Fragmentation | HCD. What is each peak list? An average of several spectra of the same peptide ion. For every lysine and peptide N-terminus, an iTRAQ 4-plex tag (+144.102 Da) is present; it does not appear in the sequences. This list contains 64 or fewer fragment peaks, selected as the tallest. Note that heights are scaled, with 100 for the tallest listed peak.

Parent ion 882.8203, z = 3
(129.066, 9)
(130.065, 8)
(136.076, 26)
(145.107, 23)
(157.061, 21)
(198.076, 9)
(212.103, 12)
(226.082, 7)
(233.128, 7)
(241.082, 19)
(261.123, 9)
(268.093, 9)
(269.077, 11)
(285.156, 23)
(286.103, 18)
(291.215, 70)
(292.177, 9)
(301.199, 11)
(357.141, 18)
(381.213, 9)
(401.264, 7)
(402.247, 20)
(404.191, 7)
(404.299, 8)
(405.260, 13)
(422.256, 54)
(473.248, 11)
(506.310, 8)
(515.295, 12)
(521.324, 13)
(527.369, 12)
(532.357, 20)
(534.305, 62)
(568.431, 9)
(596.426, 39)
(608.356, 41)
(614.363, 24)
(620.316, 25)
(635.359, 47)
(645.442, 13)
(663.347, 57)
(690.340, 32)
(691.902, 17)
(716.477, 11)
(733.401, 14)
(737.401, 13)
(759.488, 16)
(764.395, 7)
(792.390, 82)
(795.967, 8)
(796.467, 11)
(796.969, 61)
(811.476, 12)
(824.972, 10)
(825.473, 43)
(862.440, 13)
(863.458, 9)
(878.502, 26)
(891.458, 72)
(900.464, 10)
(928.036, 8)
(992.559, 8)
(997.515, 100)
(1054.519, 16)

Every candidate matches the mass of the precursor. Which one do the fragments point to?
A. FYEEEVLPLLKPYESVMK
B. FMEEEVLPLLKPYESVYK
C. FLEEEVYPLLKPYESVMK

C
Count of matched b and y ions: 13 for A, 2 for B and 21 for C.

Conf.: very strong, 99%
Peaks accounted for:
136.076,imm(Y)
145.107,whole tag
233.128,internal YP-28
261.123,internal YP
291.215,y1
292.177,b1
405.260,b2
422.256,y2
506.310,a3
521.324,y3
534.305,b3
596.426,internal PLLK
608.356,y4
635.359,y8^2
663.347,b4
691.902,y9^2
737.401,y5
764.395,a5
792.390,b5
796.969,y11^2
825.473,b11^2
863.458,a6
878.502,y12^2
891.458,b6
900.464,y6
928.036,y13^2
992.559,y14^2
997.515,y7
1054.519,b7